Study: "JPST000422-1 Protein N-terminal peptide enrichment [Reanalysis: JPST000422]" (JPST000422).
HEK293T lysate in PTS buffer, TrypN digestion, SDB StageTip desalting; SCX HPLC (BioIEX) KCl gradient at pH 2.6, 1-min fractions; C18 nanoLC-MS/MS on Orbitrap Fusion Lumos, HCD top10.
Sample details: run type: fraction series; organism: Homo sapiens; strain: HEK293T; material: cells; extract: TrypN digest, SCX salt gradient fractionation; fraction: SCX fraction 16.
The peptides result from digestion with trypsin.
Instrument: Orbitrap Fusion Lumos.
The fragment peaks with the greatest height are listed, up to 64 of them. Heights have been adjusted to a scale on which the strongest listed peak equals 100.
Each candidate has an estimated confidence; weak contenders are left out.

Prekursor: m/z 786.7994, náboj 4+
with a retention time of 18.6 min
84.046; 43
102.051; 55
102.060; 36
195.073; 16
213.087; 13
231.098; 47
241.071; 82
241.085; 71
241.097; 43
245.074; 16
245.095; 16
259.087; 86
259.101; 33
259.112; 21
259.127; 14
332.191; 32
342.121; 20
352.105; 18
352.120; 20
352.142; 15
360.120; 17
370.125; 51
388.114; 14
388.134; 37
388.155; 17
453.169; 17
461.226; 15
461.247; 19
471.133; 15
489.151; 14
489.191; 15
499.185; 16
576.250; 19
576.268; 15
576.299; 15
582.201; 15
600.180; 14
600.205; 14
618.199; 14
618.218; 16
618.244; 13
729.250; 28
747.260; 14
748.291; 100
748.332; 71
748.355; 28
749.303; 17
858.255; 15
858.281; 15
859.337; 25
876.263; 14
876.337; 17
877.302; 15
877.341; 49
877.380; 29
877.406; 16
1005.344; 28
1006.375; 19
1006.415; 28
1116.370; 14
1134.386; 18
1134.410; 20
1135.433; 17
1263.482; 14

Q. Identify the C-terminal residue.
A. It is lysine (K).

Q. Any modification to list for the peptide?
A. No reportable modification.

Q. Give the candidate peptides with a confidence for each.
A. TEEEEEEEEEEEEDDEEEEGDDEGQK
Confidence in the match: 99%
Also possible: nothing close

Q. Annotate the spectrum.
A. y7 = 748.291; internal EEE-H2O = 370.125; y8 = 877.341; b2 = 231.098; E-H2O immonium = 84.046; internal EEE = 388.134; y3 = 332.191; b6-H2O = 729.250; y9 = 1006.415; b8 = 1005.344; y8-H2O = 859.337; b3-H2O = 342.121; b9 = 1134.386; y10 = 1135.433; b7 = 876.337; y7 iso1 = 749.303; b5 = 618.218; y4 = 461.226; b4 = 489.191; y5 = 576.268; b7-H2O = 858.281; internal EEDD = 489.151; b6 = 747.260; b10 = 1263.482; b5-H2O = 600.205; b9-H2O = 1116.370; b2-H2O = 213.087

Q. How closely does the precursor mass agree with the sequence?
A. The expected m/z is 786.7789, making the error +26.0 ppm.

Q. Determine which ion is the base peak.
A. The peak at m/z 748.291 comes from y7, that is, the last 7 residues (GDDEGQK), charge 1+.